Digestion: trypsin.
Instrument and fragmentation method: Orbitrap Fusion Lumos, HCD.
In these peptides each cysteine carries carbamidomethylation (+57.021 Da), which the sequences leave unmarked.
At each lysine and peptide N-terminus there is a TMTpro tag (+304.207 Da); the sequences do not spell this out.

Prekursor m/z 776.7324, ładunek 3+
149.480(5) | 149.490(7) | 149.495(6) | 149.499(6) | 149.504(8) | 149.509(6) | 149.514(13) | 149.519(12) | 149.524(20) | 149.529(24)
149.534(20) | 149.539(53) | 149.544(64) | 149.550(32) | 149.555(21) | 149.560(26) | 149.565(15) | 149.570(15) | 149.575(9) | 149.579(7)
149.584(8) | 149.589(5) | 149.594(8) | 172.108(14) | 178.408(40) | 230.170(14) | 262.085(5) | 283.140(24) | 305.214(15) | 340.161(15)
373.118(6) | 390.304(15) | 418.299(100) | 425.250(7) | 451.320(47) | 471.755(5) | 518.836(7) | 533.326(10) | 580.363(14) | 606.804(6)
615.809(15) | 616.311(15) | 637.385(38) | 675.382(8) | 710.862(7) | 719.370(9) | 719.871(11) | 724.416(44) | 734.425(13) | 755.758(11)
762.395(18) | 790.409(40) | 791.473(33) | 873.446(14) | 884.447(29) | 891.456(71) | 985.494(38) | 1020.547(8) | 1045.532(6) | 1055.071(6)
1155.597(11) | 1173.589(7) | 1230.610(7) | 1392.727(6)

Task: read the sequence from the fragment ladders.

Precursor m/z 776.7324, charge 3+, neutral mass 2327.175 Da.

y series read C-terminus first; origin at water plus a proton (19.018):
y1 451.320: +432.302 = K(+304.21)
y2 580.363: +129.043 = E
y3 637.385: +57.022 = G
y4 724.416: +87.031 = S
y5 884.447: +160.031 = C(+57.02)
y6 985.494: +101.047 = T
y8 1155.597: +170.103 = possibly A + V, or G + L/I (order not shown)
Beyond the last y ion, up to the whole peptide (MH+): 1172.59 = unidentified residues

Series: b; read from: N-terminus; start: a proton (1.007):
b1 418.299: +417.292 = L/I with the terminal +304.21
b3 675.382: +257.083 = possibly C(+57.02) + P, or E + Q (order not shown)
b4 790.409: +115.027 = D
b5 891.456: +101.047 = T
b7 1045.532: +154.076 = possibly G + P (order not shown)
b8 1173.589: +128.057 = Q
b9 1230.610: +57.021 = G

Joining the ladders at b 1230.610 and y 985.494: 113.09 = L/I

What the steps support is L[257.083 Da]DT[154.076 Da]QGLTCSGEK; they leave the rest open. I and L are not distinguished.

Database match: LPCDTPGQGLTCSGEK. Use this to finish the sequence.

- PC[Carbamidomethyl]: calculated 257.083, observed 257.083
- PG: calculated 154.074, observed 154.076
The whole peptide comes to 2327.175 Da, against 2327.175 measured.

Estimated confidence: 99%
Ion assignments: 262.085 = internal TC, 283.140 = internal PGQ, 305.214 = cleaved tag, 340.161 = internal PGQG, 373.118 = internal PCD, 390.304 = a(1), 418.299 = b(1), 451.320 = y(1), 580.363 = y(2), 637.385 = y(3), 675.382 = b(3), 710.862 = y(11)-17^2, 719.370 = y(11)^2, 719.871 = y(11)^2 13C, 724.416 = y(4), 790.409 = b(4), 873.446 = b(5)-18, 884.447 = y(5), 891.456 = b(5), 985.494 = y(6), 1045.532 = b(7), 1155.597 = y(8), 1173.589 = b(8), 1230.610 = b(9)